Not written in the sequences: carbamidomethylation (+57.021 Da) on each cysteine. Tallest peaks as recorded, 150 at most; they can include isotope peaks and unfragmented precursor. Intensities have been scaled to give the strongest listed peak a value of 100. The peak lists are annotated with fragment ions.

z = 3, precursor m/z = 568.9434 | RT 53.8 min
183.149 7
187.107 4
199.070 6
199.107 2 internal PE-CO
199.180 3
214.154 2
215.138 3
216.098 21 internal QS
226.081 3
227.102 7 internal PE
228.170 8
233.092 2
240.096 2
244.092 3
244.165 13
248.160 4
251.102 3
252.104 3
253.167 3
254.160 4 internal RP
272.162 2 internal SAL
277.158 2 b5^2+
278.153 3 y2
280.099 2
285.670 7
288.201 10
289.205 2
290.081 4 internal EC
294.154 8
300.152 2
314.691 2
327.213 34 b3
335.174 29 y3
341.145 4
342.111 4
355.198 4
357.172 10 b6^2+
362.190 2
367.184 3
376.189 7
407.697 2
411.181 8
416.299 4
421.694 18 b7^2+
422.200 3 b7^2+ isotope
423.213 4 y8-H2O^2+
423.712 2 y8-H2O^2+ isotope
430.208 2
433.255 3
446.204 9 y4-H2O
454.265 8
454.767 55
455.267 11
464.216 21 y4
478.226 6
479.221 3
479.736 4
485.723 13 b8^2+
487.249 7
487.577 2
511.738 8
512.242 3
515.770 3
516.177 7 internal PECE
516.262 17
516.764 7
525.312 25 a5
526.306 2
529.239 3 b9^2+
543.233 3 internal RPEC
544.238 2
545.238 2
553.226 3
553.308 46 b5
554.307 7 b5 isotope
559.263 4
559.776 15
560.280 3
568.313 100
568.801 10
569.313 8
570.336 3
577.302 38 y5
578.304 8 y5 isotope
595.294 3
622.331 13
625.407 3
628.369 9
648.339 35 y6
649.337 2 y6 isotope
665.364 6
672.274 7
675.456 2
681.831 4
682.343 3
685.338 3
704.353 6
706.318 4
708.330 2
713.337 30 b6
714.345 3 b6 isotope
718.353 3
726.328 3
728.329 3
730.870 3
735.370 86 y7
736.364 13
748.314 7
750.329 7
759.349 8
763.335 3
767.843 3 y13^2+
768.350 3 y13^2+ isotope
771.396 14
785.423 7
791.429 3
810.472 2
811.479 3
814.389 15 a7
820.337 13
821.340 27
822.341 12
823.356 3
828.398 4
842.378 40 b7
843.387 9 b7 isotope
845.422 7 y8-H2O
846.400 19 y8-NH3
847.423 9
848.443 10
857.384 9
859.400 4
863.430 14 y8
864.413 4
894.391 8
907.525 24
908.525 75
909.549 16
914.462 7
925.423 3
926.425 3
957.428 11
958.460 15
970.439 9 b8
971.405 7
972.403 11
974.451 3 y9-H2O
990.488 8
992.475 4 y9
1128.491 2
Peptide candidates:
1) GLRPECEQSALEGMK [0.99]
Modified residues: only the fixed ones; Calculated monoisotopic mass: 1703.7971 Da; Mass error: +6.6 ppm; Explained intensity: 41%; Bond coverage: 11 of 14; From protein: Proline-, glutamic acid- and leucine-rich protein 1 (PELP1, Q8IZL8); Organism: Homo sapiens; Order not shown by the fragments: G1-L2, P4-E5, M14-K15

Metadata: The analysed material came from Homo sapiens. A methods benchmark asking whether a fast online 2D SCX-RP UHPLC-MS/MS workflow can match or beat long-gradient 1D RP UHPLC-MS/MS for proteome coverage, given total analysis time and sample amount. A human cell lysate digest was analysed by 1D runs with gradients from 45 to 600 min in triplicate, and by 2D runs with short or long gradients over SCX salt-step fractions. The technique used to fragment the peptides was HCD.